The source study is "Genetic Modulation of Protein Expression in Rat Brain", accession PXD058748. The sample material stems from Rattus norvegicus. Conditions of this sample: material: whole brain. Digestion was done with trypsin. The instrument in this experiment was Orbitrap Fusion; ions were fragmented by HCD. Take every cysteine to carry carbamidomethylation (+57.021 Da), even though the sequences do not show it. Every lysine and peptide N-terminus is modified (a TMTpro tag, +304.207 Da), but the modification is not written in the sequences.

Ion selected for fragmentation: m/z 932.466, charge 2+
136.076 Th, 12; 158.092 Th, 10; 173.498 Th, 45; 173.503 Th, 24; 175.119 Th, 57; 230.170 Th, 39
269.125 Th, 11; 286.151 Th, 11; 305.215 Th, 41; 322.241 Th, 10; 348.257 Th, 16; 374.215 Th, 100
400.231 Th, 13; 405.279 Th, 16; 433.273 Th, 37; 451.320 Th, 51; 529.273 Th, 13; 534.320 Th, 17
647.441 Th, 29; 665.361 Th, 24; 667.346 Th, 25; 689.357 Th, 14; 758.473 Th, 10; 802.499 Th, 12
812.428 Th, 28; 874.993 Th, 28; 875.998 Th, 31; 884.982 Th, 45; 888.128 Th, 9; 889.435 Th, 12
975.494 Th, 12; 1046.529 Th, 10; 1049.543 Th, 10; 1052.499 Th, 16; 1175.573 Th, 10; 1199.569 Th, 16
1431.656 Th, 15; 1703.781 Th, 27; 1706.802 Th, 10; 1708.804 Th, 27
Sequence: QTMFYAEVTDAQR 99%
Molecular formula: C75[13C]7H127N19[15N]2O26S | Theoretical neutral mass: 1862.9157 Da | Bonds covered: 9 of 12 | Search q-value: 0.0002 | Protein: Uridine diphosphate glucose pyrophosphatase NUDT14 (Nudt14, D4A1D4) | Observed mass: 1862.917 Da | Residues the ladder does not order: V8-D10, A11-Q12
Peak labels: y1 = 175.119, y3 = 374.215, y6 = 689.357, y8 = 889.435, y9 = 1052.499, y10 = 1199.569, y12 = 1431.656, b1 = 433.273, b2 = 534.320, b3 = 665.361, b4 = 812.428, b5 = 975.494, b6 = 1046.529, b7 = 1175.573, y1-NH3 = 158.092, y2-NH3 = 286.151, a1 = 405.279, Y immonium = 136.076, whole tag = 305.215